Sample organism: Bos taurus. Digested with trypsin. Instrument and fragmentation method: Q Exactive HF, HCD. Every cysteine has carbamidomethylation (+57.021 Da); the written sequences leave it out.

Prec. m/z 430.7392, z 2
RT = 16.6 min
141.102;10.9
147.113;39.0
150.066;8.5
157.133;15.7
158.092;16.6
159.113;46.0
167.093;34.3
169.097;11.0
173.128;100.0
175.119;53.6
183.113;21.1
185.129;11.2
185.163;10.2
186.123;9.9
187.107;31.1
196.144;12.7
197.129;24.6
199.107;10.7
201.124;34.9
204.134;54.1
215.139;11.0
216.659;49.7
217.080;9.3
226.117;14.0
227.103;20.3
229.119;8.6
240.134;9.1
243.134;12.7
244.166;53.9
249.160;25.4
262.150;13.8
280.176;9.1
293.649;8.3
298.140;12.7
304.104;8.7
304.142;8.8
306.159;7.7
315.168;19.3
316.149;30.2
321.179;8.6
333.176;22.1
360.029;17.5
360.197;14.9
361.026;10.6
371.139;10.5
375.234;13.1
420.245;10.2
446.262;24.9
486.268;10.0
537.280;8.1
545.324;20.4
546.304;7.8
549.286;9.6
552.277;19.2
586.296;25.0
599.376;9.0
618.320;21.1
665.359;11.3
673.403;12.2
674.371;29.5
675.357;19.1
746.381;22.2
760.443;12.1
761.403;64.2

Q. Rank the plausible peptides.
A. VSEVLEGK
Confidence in the match: very strong

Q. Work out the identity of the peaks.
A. y1 at 147.113, a2 at 159.113, b2-18 at 169.097, y2-18 at 186.123, b2 at 187.107, y2 at 204.134, b3-18 at 298.140, y3-18 at 315.168, b3 at 316.149, y3 at 333.176, y4 at 446.262, y5 at 545.324, y6 at 674.371, y7 at 761.403

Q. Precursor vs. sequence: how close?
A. From the calculated m/z, 430.7398, an error of -1.5 ppm follows.

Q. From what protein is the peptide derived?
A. Alanyl-tRNA editing protein Aarsd1 (AARSD1, Q32LK1), residues 401 to 408; it is shared, with other genes numbering 1.

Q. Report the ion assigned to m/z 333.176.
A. Ion: y3. m/z: 333.176. Corresponds to the last 3 residues (EGK), charge 1+.